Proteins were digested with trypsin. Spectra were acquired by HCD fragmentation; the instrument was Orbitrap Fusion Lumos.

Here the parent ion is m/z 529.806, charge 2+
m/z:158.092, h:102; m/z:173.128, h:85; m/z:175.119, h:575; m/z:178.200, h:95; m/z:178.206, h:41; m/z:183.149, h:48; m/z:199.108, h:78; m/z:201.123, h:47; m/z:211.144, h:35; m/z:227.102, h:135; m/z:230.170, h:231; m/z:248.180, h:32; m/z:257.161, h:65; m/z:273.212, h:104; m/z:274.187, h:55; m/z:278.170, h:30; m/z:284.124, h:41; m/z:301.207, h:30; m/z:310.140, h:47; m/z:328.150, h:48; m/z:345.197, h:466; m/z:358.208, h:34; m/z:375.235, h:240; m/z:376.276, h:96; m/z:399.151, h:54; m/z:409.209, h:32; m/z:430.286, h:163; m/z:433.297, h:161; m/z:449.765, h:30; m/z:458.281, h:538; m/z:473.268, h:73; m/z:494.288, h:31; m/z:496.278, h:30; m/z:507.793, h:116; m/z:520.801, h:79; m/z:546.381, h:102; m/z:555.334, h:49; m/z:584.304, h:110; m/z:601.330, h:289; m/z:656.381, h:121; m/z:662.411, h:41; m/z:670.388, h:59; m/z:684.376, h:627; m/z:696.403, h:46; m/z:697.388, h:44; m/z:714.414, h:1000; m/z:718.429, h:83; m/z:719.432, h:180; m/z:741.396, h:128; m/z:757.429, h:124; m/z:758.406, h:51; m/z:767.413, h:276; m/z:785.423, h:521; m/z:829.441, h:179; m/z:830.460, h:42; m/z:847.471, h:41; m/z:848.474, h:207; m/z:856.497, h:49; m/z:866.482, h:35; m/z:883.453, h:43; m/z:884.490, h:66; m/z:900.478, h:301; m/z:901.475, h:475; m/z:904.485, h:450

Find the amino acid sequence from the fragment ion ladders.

The precursor, m/z 529.806 with charge state 2+, has neutral mass 1057.597 Da.

From the C-terminus, the y series, with water plus one proton (19.018) as its origin:
y1 175.119: +156.101 = R
y2 274.187: +99.068 = V
y3 375.235: +101.048 = T
y5 601.330: +226.095 = perhaps E + P (order unknown)
y6 714.414: +113.084 = L/I
Delta (MH+ - last y): 344.19 = D with the terminal +229.16

b fragments, read from the N-terminus, starting with one proton (1.007):
b1 345.197: +344.190 = D with the terminal +229.16
b2 458.281: +113.084 = L/I
b3 555.334: +97.053 = P
b4 684.376: +129.042 = E
b5 785.423: +101.047 = T
b6 884.490: +99.067 = V
Mass difference, last b ion to MH+ minus H2O: 156.10 = R

The peptide assignment is [+229.1629]-DLPETVR, for which the calculated mass is 1057.597 Da. The masses do not tell L from I, so that choice is not read from the ladders.

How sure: 99%
Matched peaks:
y1-17	158.092
int TV-28	173.128
y1	175.119
int LP-28	183.149
int PE-28	199.108
int TV	201.123
int LP	211.144
int PE	227.102
whole tag	230.170
y2-17	257.161
y2	274.187
int PET-18	310.140
int PET	328.150
b1	345.197
y3-17	358.208
y3	375.235
a2	430.286
b2	458.281
parent-18(2+)	520.801
b3	555.334
y5-17	584.304
y5	601.330
a4	656.381
b4	684.376
y6-18	696.403
y6-17	697.388
y6	714.414
a5	757.429
b5-18	767.413
b5	785.423
a6	856.497
b6-18	866.482
b6	884.490